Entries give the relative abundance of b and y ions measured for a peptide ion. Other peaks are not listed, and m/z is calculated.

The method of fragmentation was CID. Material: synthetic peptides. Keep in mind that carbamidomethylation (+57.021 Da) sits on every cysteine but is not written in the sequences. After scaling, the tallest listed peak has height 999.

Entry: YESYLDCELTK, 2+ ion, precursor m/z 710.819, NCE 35
    248.160 ... 45 y2+
    293.113 ... 286 b2+
    361.245 ... 29 y3+
    380.145 ... 114 b3+
    439.718 ... 10 y7++
    490.287 ... 51 y4+
    521.250 ... 7 y8++
    543.209 ... 30 b4+
    564.766 ... 55 y9++
    629.287 ... 26 y10++
    650.318 ... 150 y5+
    656.293 ... 109 b5+
    765.345 ... 530 y6+
    771.320 ... 73 b6+
    878.429 ... 423 y7+
    931.350 ... 15 b7+
    1041.492 ... 214 y8+
    1060.393 ... 21 b8+
    1128.524 ... 999 y9+
    1173.477 ... 68 b9+
    1257.567 ... 28 y10+
    1274.525 ... 45 b10+

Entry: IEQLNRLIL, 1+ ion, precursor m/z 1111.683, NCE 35
    371.193 ... 58 b3+
    484.277 ... 30 b4+
    514.371 ... 25 y4+
    598.320 ... 21 b5+
    628.414 ... 32 y5+
    741.498 ... 34 y6+
    754.421 ... 413 b6+
    867.505 ... 153 b7+
    869.557 ... 999 y7+
    980.589 ... 405 b8+
    998.599 ... 599 y8+

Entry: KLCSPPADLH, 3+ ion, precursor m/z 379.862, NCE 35
    156.077 ... 247 y1+
    192.598 ... 2 y3++
    242.186 ... 43 b2+
    245.128 ... 27 b4++
    269.161 ... 103 y2+
    276.642 ... 102 y5++
    293.655 ... 235 b5++
    325.169 ... 530 y6++
    342.181 ... 109 b6++
    368.685 ... 603 y7++
    384.188 ... 29 y3+
    402.217 ... 59 b3+
    435.213 ... 54 b8++
    448.700 ... 79 y8++
    455.225 ... 435 y4+
    489.249 ... 739 b4+
    491.755 ... 72 b9++
    505.242 ... 81 y9++
    552.278 ... 999 y5+
    586.302 ... 173 b5+
    649.330 ... 28 y6+
    736.362 ... 2 y7+
    754.392 ... 4 b7+

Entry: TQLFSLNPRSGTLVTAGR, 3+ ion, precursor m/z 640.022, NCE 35
    230.114 ... 100 b2+
    232.140 ... 1 y2+
    252.150 ... 1 y5++
    303.178 ... 2 y3+
    343.198 ... 65 b3+
    404.225 ... 11 y4+
    431.243 ... 2 y9++
    490.266 ... 19 b4+
    503.294 ... 14 y5+
    509.294 ... 11 y10++
    529.293 ... 14 b9++
    557.820 ... 117 y11++
    577.298 ... 21 b5+
    601.320 ... 9 b11++
    614.841 ... 126 y12++
    616.378 ... 47 y6+
    651.844 ... 7 b12++
    671.383 ... 75 y13++
    690.382 ... 17 b6+
    708.386 ... 12 b13++
    714.900 ... 253 y14++
    717.425 ... 5 y7+
    757.920 ... 20 b14++
    774.447 ... 6 y8+
    788.434 ... 568 y15++
    804.425 ... 18 b7+
    808.444 ... 5 b15++
    844.976 ... 999 y16++
    861.479 ... 101 y9+
    872.473 ... 6 b17++
    901.478 ... 4 b8+
    909.005 ... 3 y17++
    1057.579 ... 2 b9+
    1114.633 ... 2 y11+
    1201.632 ... 1 b11+

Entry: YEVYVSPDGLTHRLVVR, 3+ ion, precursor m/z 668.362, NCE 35
    274.187 ... 2 y2+
    293.113 ... 203 b2+
    321.724 ... 1 y5++
    373.256 ... 2 y3+
    390.254 ... 15 y6++
    392.182 ... 115 b3+
    440.777 ... 9 y7++
    486.340 ... 9 y4+
    497.319 ... 4 y8++
    525.830 ... 109 y9++
    555.245 ... 80 b4+
    583.344 ... 18 y10++
    642.441 ... 28 y5+
    654.313 ... 129 b5+
    675.386 ... 180 y12++
    681.322 ... 4 b12++
    724.920 ... 542 y13++
    741.345 ... 22 b6+
    759.373 ... 9 b13++
    779.500 ... 11 y6+
    806.452 ... 755 y14++
    815.915 ... 23 b14++
    838.398 ... 23 b7+
    855.986 ... 999 y15++
    880.548 ... 16 y7+
    914.983 ... 8 b16++
    920.507 ... 34 y16++
    953.425 ... 11 b8+
    993.632 ... 2 y8+
    1010.447 ... 3 b9+
    1050.653 ... 4 y9+
    1123.531 ... 4 b10+
    1165.680 ... 1 y10+
    1224.578 ... 1 b11+
    1448.833 ... 1 y13+

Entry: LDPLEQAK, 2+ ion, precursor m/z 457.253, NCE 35
    147.113 ... 1 y1+
    218.150 ... 3 y2+
    229.118 ... 191 b2+
    294.671 ... 1 y5++
    326.171 ... 4 b3+
    343.198 ... 999 y6++
    346.208 ... 9 y3+
    400.711 ... 15 y7++
    439.255 ... 7 b4+
    475.251 ... 18 y4+
    568.298 ... 7 b5+
    588.335 ... 11 y5+
    685.388 ... 489 y6+
    696.356 ... 4 b6+
    767.393 ... 5 b7+
    800.415 ... 8 y7+

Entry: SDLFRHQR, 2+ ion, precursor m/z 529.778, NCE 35
    175.119 ... 26 y1+
    203.066 ... 1 b2+
    298.672 ... 8 y4++
    303.178 ... 26 y2+
    310.164 ... 2 b5++
    316.150 ... 13 b3+
    372.207 ... 19 y5++
    428.749 ... 999 y6++
    440.236 ... 62 y3+
    442.722 ... 22 b7++
    463.219 ... 4 b4+
    486.262 ... 21 y7++
    596.338 ... 2 y4+
    619.320 ... 42 b5+
    743.406 ... 7 y5+
    756.379 ... 30 b6+
    856.490 ... 8 y6+
    884.437 ... 66 b7+

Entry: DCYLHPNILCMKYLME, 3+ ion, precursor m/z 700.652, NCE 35
    276.065 ... 40 b2+
    279.101 ... 79 y2+
    342.175 ... 33 y5++
    345.139 ... 6 b5++
    392.185 ... 8 y3+
    439.128 ... 28 b3+
    450.687 ... 16 b7++
    487.711 ... 53 y7++
    507.229 ... 114 b8++
    544.253 ... 74 y8++
    552.212 ... 36 b4+
    555.248 ... 65 y4+
    563.771 ... 161 b9++
    643.786 ... 246 b10++
    657.816 ... 23 y10++
    683.343 ... 383 y5+
    689.271 ... 59 b5+
    706.343 ... 5 y11++
    709.307 ... 14 b11++
    773.354 ... 39 b12++
    774.872 ... 49 y12++
    786.324 ... 7 b6+
    814.384 ... 114 y6+
    831.414 ... 111 y13++
    854.886 ... 99 b13++
    900.367 ... 22 b7+
    911.428 ... 704 b14++
    912.946 ... 438 y14++
    974.414 ... 275 y7+
    976.948 ... 999 b15++
    1013.451 ... 136 b8+
    1087.498 ... 36 y8+
    1126.535 ... 103 b9+
    1200.583 ... 6 y9+
    1286.566 ... 28 b10+
    1314.625 ... 4 y10+
    1411.678 ... 1 y11+
    1417.606 ... 38 b11+
    1545.701 ... 1 b12+

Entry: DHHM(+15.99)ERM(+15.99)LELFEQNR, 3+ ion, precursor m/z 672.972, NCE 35
    209.114 ... 22 y3++
    253.093 ... 805 b2+
    269.097 ... 28 b4++
    289.162 ... 84 y2+
    333.619 ... 29 b5++
    347.169 ... 62 y5++
    390.152 ... 122 b3+
    403.711 ... 67 y6++
    411.669 ... 77 b6++
    417.220 ... 331 y3+
    468.233 ... 86 y7++
    485.187 ... 182 b7++
    537.187 ... 150 b4+
    541.729 ... 213 b8++
    546.263 ... 660 y4+
    598.292 ... 361 y9++
    606.250 ... 749 b9++
    662.792 ... 586 b10++
    666.230 ... 67 b5+
    676.343 ... 89 y10++
    693.331 ... 808 y5+
    736.326 ... 271 b11++
    740.864 ... 195 y11++
    806.416 ... 730 y6+
    814.382 ... 999 y12++
    822.331 ... 78 b6+
    864.877 ... 38 b13++
    935.458 ... 244 y7+
    951.441 ... 37 y14++
    969.367 ... 64 b7+
    1048.542 ... 67 y8+
    1082.451 ... 24 b8+
    1195.578 ... 21 y9+
    1211.493 ... 13 b9+
    1324.577 ... 6 b10+
    1351.679 ... 6 y10+
    1480.721 ... 4 y11+

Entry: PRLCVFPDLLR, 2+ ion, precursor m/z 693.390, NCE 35
    254.161 ... 45 b2+
    288.203 ... 14 y2+
    307.187 ... 3 y5++
    367.245 ... 9 b3+
    380.721 ... 2 y6++
    387.210 ... 7 b6++
    401.287 ... 610 y3+
    435.736 ... 6 b7++
    493.250 ... 30 b8++
    510.271 ... 18 y8++
    516.314 ... 20 y4+
    527.276 ... 15 b4+
    549.792 ... 27 b9++
    606.334 ... 12 b10++
    613.367 ... 83 y5+
    626.344 ... 42 b5+
    760.435 ... 98 y6+
    773.413 ... 124 b6+
    859.504 ... 58 y7+
    870.465 ... 8 b7+
    985.492 ... 999 b8+
    1019.534 ... 77 y8+
    1098.576 ... 100 b9+
    1132.618 ... 187 y9+
    1211.661 ... 188 b10+
    1288.719 ... 1 y10+

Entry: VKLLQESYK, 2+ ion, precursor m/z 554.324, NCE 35
    228.171 ... 126 b2+
    291.702 ... 4 b5++
    310.176 ... 17 y2+
    327.658 ... 1 y5++
    341.255 ... 71 b3+
    356.224 ... 3 b6++
    384.200 ... 6 y6++
    397.208 ... 60 y3+
    440.742 ... 3 y7++
    454.339 ... 35 b4+
    481.271 ... 3 b8++
    504.790 ... 352 y8++
    526.251 ... 78 y4+
    582.397 ... 17 b5+
    654.309 ... 134 y5+
    711.440 ... 41 b6+
    767.393 ... 327 y6+
    798.472 ... 33 b7+
    880.477 ... 999 y7+
    961.535 ... 72 b8+
    1008.572 ... 7 y8+